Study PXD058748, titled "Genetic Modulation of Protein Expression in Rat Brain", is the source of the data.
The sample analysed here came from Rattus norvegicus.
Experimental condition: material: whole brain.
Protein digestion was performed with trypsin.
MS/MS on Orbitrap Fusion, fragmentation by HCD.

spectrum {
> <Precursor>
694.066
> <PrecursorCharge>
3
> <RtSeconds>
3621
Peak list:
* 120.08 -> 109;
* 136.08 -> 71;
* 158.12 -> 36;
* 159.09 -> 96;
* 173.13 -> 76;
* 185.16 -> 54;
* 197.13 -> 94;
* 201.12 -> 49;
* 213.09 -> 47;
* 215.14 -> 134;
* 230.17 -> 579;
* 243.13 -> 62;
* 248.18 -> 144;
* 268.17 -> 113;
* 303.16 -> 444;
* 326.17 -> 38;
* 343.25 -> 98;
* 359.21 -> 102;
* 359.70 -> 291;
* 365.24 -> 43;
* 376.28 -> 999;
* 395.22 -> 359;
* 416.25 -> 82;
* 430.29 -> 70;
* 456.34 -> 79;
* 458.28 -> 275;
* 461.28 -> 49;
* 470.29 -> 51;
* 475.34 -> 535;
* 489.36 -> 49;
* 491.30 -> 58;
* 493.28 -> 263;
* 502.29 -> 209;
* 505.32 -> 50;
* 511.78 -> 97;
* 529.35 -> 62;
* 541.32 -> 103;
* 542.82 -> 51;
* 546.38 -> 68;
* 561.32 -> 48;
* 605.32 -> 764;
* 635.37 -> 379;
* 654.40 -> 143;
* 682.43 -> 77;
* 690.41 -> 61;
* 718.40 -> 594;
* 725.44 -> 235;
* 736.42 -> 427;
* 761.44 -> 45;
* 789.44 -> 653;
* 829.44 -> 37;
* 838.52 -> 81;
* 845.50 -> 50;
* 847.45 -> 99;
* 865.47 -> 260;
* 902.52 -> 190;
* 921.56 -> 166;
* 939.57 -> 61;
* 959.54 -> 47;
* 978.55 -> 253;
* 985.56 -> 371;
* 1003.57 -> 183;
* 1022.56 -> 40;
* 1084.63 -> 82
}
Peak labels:
* 376.28 = y1
* 605.32 = b3
* 789.44 = b5
* 718.40 = b4
* 230.17 = cleaved tag
* 475.34 = y2
* 736.42 = y4
* 635.37 = y3
* 985.56 = b7-H2O
* 458.28 = b2
* 865.47 = y5
* 978.55 = y6
* 725.44 = b5-CH4SO
* 902.52 = b6
* 1003.57 = b7
* 654.40 = b4-CH4SO
* 215.14 = internal LT
* 541.32 = b3-CH4SO
* 359.21 = b1
* 847.45 = y5-H2O
* 197.13 = internal LT-H2O
* 1084.63 = b8-H2O
* 838.52 = b6-CH4SO
* 173.13 = internal TV-CO
* 430.29 = a2
* 243.13 = internal LE
* 939.57 = b7-CH4SO
* 690.41 = a4
* 201.12 = internal TV
* 761.44 = a5
Candidates, best first:
* [TMT6plex]-EVM[Oxidation]LALTVLETC[Carbamidomethyl]VK[TMT6plex] - 99%
Mods: a TMT 6/10/11-plex tag on the N-terminus, oxidation on M3, carbamidomethylation on C12 and a TMT 6/10/11-plex tag on K14 | Chemical formula: C86[13C]8H164N18[15N]2O27S2 | Theoretical neutral mass: 2079.1725 Da | Share of listed intensity explained: 69% | Observed mass: 2079.176 Da | Residues the ladder does not order: none